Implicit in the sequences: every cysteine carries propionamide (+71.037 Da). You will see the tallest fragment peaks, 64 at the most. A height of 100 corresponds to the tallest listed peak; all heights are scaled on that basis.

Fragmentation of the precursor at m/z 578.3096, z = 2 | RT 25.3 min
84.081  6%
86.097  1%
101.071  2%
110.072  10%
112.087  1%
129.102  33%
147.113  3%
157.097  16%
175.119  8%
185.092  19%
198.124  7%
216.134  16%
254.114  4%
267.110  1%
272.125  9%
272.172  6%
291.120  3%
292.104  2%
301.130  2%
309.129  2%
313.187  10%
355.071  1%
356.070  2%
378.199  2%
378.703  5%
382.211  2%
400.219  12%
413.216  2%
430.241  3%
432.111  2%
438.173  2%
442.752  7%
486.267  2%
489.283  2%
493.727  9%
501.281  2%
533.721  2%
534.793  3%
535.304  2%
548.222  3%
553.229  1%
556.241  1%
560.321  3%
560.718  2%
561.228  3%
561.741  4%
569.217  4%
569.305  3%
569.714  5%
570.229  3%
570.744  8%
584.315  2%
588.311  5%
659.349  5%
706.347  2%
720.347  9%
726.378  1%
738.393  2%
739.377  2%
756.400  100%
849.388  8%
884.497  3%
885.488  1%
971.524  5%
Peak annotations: 175.119: y1; 430.241: y4; 501.281: y5; 588.311: y6; 659.349: y7; 756.400: y8; 378.703: y8^2; 884.497: y9; 442.752: y9^2; 971.524: y10; 486.267: y10^2; 534.793: y11^2; 185.092: b2; 272.125: b3; 400.219: b4; 726.378: b8; 413.216: y4-NH3; 738.393: y8-H2O; 739.377: y8-NH3; 254.114: b3-H2O; 382.211: b4-H2O; 157.097: a2; 569.305: parent-H2O^2; 198.124: int. SK-H2O; 216.134: int. SK; 313.187: int. PSK; 84.081: immonium K-NH3; 112.087: immonium R-NH3
Leading candidate: SPSKPASAPASR
Posterior probability: 0.99
PTMs: none
Precursor error: +0.2 ppm
Order taken from the database: P9-S11

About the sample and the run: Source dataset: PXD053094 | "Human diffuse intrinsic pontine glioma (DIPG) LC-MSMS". The sample was sourced from Homo sapiens. Sample conditions: material: anti-Flag immunoprecipitate from whole-cell lysate; extract: Flag affinity pull-down, SDS-PAGE gel bands. Protease: trypsin. Spectra were acquired by HCD fragmentation; the instrument was Q Exactive HF.